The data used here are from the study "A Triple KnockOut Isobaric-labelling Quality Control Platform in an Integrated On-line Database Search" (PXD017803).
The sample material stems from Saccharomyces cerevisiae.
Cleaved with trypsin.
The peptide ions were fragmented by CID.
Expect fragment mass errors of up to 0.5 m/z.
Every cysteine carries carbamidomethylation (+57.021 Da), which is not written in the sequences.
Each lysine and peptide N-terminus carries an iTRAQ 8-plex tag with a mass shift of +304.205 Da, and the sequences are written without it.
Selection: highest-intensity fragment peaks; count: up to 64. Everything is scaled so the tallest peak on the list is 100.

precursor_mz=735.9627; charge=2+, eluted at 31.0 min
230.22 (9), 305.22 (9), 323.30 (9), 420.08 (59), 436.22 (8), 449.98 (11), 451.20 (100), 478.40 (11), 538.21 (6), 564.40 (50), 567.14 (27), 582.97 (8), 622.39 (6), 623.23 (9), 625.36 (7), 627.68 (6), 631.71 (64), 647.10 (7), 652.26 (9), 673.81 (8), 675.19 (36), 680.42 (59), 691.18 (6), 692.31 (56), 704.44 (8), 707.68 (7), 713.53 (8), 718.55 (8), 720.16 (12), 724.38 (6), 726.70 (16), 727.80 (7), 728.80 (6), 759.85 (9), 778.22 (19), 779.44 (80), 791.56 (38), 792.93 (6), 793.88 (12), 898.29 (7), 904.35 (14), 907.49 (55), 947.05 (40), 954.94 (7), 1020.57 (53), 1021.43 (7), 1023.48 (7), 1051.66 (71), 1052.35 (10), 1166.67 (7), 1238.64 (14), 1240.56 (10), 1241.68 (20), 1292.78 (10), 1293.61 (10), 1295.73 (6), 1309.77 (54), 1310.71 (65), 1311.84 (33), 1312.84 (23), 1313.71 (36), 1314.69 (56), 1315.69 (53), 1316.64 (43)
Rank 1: DFLVQIK [confident, 99%]
Molecular formula: C55[13C]14H115N15[15N]2O17 | Calculated monoisotopic mass: 1469.9067 Da | Share of listed intensity explained: 45% | Backbone bonds with an ion: 6 of 6 | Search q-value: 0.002
What each peak is: {"y(1)": 451.20, "y(2)": 564.40, "y(3)": 692.31, "y(4)": 791.56, "y(5)": 904.35, "y(6)": 1051.66, "b(1)": 420.08, "b(2)": 567.14, "b(3)": 680.42, "b(4)": 779.44, "b(5)": 907.49, "b(6)": 1020.57, "a(3)": 652.26, "parent-H2O 2+": 726.70, "b(6) M+1": 1021.43}